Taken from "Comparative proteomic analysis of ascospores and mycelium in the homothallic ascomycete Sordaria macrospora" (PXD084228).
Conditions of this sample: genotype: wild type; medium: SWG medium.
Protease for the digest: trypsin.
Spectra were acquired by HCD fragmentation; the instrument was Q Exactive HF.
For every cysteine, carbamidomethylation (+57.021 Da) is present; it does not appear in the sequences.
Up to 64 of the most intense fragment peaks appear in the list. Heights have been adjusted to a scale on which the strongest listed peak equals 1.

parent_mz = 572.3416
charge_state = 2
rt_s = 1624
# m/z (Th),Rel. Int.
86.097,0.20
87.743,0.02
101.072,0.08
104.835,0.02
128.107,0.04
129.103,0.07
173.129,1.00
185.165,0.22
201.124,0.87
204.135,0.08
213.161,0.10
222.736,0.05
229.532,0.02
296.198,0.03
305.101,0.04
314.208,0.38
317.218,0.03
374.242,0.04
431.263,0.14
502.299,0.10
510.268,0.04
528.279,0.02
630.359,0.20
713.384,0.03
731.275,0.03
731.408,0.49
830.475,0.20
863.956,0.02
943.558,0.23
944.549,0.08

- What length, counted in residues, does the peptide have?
  The peptide is 13 residues long.

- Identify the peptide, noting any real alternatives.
  #1 TVLVTGAAGGLGK, probability 0.99

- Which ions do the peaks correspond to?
  86.10: immonium L/I
129.10: y1-H2O
173.13: a2
185.17: internal VL-CO
201.12: b2
204.14: y2
213.16: internal VL
296.20: b3-H2O
314.21: b3
317.22: y3
374.24: y4
431.26: y5
502.30: y6
630.36: y8
731.41: y9
830.48: y10
943.56: y11

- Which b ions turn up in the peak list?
  b2 and b3.

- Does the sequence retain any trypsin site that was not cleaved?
  No site was missed.

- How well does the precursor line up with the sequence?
  Using the theoretical m/z of 572.3402, one obtains an error of +2.4 ppm.

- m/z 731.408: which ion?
  Assignment for m/z 731.408: y9, i.e. the last 9 residues (TGAAGGLGK), charge 1+.